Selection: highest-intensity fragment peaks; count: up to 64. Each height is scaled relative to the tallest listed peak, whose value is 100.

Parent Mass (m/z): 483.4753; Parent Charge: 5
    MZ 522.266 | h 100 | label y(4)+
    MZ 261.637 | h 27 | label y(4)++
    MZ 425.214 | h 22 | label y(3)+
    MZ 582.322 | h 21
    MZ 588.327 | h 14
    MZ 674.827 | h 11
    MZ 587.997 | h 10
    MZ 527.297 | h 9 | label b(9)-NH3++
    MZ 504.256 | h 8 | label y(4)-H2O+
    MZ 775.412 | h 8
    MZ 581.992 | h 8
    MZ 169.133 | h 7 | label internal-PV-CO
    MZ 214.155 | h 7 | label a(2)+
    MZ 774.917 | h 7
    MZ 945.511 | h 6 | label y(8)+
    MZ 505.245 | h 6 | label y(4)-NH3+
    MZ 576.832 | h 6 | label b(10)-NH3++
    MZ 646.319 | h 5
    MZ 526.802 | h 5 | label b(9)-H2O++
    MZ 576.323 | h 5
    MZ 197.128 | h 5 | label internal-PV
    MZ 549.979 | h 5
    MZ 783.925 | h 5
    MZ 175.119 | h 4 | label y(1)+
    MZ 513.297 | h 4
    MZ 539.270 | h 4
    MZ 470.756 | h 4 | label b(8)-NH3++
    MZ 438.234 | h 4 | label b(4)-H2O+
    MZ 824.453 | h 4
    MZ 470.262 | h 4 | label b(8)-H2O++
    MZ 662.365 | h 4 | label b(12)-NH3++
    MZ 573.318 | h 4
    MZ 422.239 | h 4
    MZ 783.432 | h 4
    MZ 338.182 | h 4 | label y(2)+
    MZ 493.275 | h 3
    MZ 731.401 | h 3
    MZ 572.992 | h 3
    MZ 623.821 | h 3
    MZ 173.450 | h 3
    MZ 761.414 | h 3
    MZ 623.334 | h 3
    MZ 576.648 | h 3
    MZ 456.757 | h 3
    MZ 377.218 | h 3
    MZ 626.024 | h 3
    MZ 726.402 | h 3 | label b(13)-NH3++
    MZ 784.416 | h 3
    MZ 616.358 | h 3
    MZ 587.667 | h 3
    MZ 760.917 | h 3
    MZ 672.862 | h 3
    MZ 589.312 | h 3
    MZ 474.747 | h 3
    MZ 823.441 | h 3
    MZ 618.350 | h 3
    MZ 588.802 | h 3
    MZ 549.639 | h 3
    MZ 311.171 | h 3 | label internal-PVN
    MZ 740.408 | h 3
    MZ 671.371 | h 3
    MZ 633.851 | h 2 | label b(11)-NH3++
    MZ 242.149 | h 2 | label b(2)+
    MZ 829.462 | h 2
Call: QIVDHKHVLVNGKPVNIPSYR
ID confidence: very likely, 90%
Modified residues: none | Share of listed intensity explained: 56% | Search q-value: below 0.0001 | Organism: [Clostridium] asparagiforme | Precursor neutral mass: 2412.340 Da

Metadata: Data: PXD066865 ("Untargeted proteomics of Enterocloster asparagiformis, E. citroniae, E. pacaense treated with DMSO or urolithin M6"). Experimental condition: material: cell lysate; treatment: vehicle (DMSO); time: 4 h. Peptides were generated by digestion with trypsin. The instrument was Orbitrap Fusion.